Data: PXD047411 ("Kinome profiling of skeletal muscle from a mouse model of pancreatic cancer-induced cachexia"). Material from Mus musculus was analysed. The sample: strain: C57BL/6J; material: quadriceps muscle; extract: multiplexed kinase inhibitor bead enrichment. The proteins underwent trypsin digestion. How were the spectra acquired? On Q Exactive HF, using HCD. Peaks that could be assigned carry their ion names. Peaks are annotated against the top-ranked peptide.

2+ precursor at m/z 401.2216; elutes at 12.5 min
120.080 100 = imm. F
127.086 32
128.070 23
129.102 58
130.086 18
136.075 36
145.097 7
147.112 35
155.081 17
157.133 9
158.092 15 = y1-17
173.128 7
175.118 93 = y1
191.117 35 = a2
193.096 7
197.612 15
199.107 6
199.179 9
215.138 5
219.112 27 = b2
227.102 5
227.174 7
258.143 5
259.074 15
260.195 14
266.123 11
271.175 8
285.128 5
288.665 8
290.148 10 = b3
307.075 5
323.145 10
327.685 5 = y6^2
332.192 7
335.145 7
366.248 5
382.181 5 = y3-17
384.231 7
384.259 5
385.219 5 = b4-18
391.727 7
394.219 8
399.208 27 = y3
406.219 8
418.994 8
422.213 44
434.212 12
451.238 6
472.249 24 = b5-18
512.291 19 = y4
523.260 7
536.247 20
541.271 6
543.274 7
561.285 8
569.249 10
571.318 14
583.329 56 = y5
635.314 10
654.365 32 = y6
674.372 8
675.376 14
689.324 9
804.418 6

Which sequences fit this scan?
FAAISHR [99%]

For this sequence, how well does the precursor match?
Error -0.8 ppm vs. calculated m/z 401.2219.